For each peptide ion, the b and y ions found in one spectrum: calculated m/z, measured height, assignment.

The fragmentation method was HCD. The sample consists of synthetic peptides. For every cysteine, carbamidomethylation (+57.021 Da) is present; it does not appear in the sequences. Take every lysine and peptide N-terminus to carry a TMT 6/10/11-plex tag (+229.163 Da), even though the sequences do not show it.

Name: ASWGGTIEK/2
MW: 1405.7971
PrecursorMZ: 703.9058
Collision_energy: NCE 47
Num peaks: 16
301.207 100 b1
376.276 61 y1
388.239 88 b2
505.318 29 y2
574.319 13 b3
618.402 9 y3
631.340 14 b4
688.362 18 b5
719.450 4 y4
776.472 5 y5
789.409 16 b6
833.493 11 y6
902.493 2 b7
1019.572 2 y7
1031.536 2 b8
1106.604 2 y8

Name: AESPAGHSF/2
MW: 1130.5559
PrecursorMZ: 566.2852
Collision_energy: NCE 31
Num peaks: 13
166.086 2 y1
253.118 5 y2
301.207 2 b1
390.177 7 y3
430.250 7 b2
440.230 48 b7²⁺
447.199 3 y4
483.746 49 b8²⁺
517.282 13 b3
615.289 2 y6
685.372 25 b5
742.393 100 b6
879.452 5 b7

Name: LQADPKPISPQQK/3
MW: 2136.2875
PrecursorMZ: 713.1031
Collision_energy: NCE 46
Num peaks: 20
343.254 58 b1
365.226 2 y4²⁺
376.276 34 y1
471.313 54 b2
504.334 28 y2
542.350 29 b3
556.347 11 b6²⁺
604.874 2 b7²⁺
632.393 9 y3
657.377 100 b4
661.416 2 b8²⁺
692.440 2 y8²⁺
729.446 46 y4
740.966 4 y9²⁺
753.458 2 b10²⁺
754.430 2 b5
816.478 22 y5
817.488 6 b11²⁺
929.562 3 y6
1026.615 17 y7

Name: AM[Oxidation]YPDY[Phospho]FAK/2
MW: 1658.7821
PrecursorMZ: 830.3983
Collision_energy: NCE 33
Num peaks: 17
301.207 100 b1
376.276 94 y1
447.313 34 y2
448.243 68 b2
525.249 20 y6²⁺
594.381 19 y3
606.781 2 y7²⁺
611.306 52 b3
680.298 1 y8²⁺
708.359 1 b4
823.386 44 b5
837.411 47 y4
952.438 7 y5
1049.491 70 y6
1066.415 3 b6
1212.554 20 y7
1284.521 5 b8

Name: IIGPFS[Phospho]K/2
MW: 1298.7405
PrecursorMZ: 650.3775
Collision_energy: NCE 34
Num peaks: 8
343.254 100 b1
376.276 40 y1
456.338 61 b2
513.360 31 b3
757.481 5 b5
787.395 2 y4
844.417 6 y5
957.501 4 y6

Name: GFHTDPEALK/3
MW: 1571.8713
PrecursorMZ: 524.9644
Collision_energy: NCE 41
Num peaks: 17
286.163 32 b3²⁺
287.192 28 b1
336.687 12 b4²⁺
376.276 67 y1
393.750 2 y5²⁺
394.200 40 b5²⁺
434.260 100 b2
442.727 3 b6²⁺
489.360 41 y2
507.248 1 b7²⁺
560.397 55 y3
571.319 24 b3
672.367 3 b4
689.440 25 y4
786.492 29 y5
787.394 16 b5
901.519 1 y6